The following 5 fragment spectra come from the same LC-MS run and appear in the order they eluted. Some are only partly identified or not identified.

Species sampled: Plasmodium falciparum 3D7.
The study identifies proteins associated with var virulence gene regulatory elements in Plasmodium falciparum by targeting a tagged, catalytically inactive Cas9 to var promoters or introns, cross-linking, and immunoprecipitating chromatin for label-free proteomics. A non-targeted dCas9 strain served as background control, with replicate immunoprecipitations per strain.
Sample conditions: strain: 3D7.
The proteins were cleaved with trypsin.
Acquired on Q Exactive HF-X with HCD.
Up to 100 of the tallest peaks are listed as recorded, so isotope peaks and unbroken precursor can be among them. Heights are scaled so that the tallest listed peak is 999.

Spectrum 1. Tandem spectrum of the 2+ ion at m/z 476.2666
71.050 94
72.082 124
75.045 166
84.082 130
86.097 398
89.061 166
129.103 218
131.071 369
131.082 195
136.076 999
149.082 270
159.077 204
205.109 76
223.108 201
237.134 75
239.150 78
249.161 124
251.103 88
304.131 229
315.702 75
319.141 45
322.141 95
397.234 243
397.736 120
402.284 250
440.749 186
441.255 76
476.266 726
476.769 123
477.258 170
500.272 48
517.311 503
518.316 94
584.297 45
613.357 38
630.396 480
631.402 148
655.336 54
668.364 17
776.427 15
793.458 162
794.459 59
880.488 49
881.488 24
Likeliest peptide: ASYDVIRK
Certainty: outside chance, 35%
Lower-ranked matches: none of these (favoured, 65%)
Peak labels: immonium V = 72.082 | immonium K-NH3 = 84.082 | immonium L/I = 86.097 | y1-H2O = 129.103 | a2 = 131.082 | immonium Y = 136.076 | b2 = 159.077 | int SY-CO = 223.108 | int SY = 251.103 | b3-H2O = 304.131 | y5^2 = 315.702 | b3 = 322.141 | y6^2 = 397.234 | y6^2+i = 397.736 | y7^2 = 440.749 | y7^2+i = 441.255 | parent^2 = 476.266 | parent^2+i = 476.769 | y5 = 630.396 | y5+i = 631.402 | y6-NH3 = 776.427 | y6 = 793.458 | y6+i = 794.459 | y7 = 880.488 | y7+i = 881.488

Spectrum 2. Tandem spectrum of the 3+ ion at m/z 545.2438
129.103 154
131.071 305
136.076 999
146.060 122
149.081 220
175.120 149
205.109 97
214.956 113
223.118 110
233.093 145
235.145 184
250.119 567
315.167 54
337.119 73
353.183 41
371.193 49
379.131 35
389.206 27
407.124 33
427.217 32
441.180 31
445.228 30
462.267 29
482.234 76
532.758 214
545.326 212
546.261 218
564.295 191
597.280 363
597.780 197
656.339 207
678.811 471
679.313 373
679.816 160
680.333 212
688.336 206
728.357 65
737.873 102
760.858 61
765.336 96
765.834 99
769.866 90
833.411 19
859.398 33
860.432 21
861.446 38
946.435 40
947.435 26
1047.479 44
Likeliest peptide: NYYETSMWNNRR
Certainty: probable, 90%
Elemental formula: C70H100N22O22S
Calculated monoisotopic mass: 1632.7103 Da
Residues the ladder does not order: N1-Y2, S6-R11
Peak labels: immonium Y = 136.076 | y1 = 175.120 | a2 = 250.119 | b3 = 441.180 | y7^2 = 482.234 | y8^2 = 532.758 | y9^2 = 597.280 | y9^2+i = 597.780 | y10^2 = 678.811 | y10^2+i = 679.313 | y10^2+2i = 679.816 | y5-NH3 = 728.357 | y6-NH3 = 859.398 | y7-NH3 = 946.435 | y7-NH3+i = 947.435 | y8-NH3 = 1047.479

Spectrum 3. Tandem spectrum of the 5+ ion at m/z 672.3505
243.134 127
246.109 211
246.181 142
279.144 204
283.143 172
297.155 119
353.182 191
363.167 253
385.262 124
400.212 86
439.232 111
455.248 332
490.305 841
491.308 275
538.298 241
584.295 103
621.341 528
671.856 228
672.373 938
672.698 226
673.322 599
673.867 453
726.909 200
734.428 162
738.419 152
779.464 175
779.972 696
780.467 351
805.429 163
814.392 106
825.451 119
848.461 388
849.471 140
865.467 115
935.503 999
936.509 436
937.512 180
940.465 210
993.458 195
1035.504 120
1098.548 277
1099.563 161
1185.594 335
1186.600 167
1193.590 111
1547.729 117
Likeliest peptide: unassigned

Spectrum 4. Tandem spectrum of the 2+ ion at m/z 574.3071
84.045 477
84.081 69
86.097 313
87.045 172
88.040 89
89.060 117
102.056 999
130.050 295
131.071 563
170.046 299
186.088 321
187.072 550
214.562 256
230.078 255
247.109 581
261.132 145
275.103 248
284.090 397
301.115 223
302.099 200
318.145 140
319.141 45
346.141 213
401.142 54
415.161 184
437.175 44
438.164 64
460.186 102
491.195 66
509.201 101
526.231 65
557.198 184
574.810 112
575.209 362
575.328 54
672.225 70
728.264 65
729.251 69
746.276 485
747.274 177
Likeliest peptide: no reliable match

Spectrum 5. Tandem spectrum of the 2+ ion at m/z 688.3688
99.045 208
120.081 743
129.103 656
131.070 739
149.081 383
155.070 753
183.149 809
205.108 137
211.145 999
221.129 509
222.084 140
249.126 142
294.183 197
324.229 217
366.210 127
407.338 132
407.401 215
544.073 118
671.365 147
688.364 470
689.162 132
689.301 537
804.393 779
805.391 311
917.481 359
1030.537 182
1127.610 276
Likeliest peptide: FTPLLPSYYFK
Certainty: probable, 90%
Elemental formula: C71H98N12O16
Calculated monoisotopic mass: 1374.7224 Da
Residues the ladder does not order: F1-T2, P3-L4, P6-Y9, F10-K11
Peak labels: immonium F = 120.081 | y1-H2O = 129.103 | a2 = 221.129 | b2 = 249.126 | y2 = 294.183 | int PLL = 324.229 | y6 = 804.393 | y6+i = 805.391 | y7 = 917.481 | y9 = 1127.610